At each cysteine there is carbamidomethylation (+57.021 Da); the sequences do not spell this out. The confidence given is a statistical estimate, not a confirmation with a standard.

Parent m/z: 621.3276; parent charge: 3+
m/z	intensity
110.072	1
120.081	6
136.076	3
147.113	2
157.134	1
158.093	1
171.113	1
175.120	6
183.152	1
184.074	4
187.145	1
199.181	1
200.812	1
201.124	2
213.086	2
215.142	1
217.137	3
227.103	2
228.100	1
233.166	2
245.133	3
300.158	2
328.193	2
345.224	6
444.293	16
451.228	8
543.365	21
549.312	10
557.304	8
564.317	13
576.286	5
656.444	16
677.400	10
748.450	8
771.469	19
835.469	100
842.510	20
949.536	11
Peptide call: MLVAGPCNALSALLFER, 0.90
Modified residues: only the fixed ones | Chemical formula: C82H136N22O23S2 | Calculated monoisotopic mass: 1860.9590 Da | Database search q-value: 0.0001 | Precursor neutral mass: 1860.961 Da | Order not shown by the fragments: M1-L2, V3-L10, S11-A12, F15-E16
Marked peaks: 175.12 y1; 451.23 y3; 564.32 y4; 677.40 y5; 835.47 y7; 245.13 b2; 158.09 y1-NH3; 217.14 a2; 171.11 int(VA); 201.12 int(LS); 120.08 F immonium

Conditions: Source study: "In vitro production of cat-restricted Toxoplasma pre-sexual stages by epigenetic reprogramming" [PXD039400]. Species listed for the study: Homo sapiens and Toxoplasma gondii RH. Sample details: strain: RH AP2XII-1 mAID / AP2XI-2 mAID; material: infected human foreskin fibroblast cells; genotype: AP2XII-1 and AP2XI-2 conditional double knockdown (auxin-inducible degron); treatment: indole-3-acetic acid (AP2 depletion); time: 48 h; medium: DMEM with 10% fetal bovine serum. The sample was digested using trypsin. Tandem mass spectra were obtained on Q Exactive HF.